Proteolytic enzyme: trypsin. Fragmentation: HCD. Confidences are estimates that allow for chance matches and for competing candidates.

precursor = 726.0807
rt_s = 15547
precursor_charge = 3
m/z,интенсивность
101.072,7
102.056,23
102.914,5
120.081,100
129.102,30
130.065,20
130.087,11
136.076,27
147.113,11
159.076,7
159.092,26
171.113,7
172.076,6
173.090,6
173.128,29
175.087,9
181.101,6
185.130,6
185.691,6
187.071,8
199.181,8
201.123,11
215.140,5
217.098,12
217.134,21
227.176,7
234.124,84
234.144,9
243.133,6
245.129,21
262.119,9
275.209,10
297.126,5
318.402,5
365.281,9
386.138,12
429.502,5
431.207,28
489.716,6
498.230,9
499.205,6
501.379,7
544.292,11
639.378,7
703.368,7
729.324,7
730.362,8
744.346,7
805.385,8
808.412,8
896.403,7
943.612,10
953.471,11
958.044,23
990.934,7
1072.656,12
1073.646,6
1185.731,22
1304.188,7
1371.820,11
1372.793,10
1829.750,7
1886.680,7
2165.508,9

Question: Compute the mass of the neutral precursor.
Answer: Subtract 1.00728 from the m/z and multiply the result by 3: 2175.220 Da.

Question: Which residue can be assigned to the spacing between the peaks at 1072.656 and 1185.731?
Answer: The residue mass of leucine or isoleucine (L/I) is 113.084, which matches the gap of 113.075.

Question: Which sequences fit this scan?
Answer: {"NFPFWLWIESILELIKK": 0.99}

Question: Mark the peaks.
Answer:
  102.056 imm E
  120.081 imm F
  129.102 y1-H2O
  130.087 y1-NH3
  147.113 y1
  159.092 imm W
  234.124 a2
  262.119 b2
  275.209 y2
  431.207 internal PFW
  501.379 y4
  544.292 internal PFWL
  943.612 y8
  958.044 y15^2
  1072.656 y9
  1185.731 y10
  1371.820 y11

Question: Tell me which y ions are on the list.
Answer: y1, y2, y4, y8, y9, y10, y11 and y15.

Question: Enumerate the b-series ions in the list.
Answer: b2.

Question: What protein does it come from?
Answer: Signal transducer and activator of transcription 1-alpha/beta (STAT1, P42224), residues 551 to 567.

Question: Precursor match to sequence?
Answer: The deviation from the calculated m/z of 726.0784 is +3.2 ppm.